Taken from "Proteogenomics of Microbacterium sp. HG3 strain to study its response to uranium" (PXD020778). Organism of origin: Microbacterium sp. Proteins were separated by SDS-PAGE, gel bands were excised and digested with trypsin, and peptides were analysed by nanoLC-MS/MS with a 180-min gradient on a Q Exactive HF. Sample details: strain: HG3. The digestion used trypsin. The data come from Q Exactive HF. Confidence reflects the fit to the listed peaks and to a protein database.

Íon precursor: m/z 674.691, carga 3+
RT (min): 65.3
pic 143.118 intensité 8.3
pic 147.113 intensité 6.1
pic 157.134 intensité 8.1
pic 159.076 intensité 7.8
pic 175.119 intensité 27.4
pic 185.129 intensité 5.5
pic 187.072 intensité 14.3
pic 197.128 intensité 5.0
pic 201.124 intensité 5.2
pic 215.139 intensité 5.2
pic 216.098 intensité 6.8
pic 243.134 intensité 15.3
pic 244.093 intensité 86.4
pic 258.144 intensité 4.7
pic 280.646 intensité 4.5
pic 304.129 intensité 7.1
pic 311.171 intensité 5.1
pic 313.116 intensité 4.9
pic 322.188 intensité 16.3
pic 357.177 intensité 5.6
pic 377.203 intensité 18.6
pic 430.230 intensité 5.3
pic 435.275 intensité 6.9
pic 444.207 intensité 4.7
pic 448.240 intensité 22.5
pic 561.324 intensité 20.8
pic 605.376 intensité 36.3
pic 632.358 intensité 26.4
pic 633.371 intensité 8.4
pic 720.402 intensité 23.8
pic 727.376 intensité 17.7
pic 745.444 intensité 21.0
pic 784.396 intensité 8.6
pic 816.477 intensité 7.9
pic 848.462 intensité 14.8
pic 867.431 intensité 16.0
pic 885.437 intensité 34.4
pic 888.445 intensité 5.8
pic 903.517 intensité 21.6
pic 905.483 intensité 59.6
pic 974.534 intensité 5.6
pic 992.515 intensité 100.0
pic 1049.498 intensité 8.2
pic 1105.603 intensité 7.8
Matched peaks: 143.118 [a2] | 147.113 [y1] | 258.144 [y2-H2O] | 377.203 [y3] | 430.230 [y4-H2O] | 448.240 [y4] | 561.324 [y5] | 632.358 [y6] | 727.376 [b7] | 745.444 [y7] | 784.396 [b8] | 816.477 [y8] | 867.431 [b9-H2O] | 885.437 [b9] | 903.517 [y9] | 974.534 [y10]
Matches: {"VAIRDGN[+0.9840]GTYASALAIATEK": "90%"}
PTMs: deamidation on N7 | Matched intensity: 33% | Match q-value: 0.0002 | Residues the ladder does not order: V1-N7, T18-E19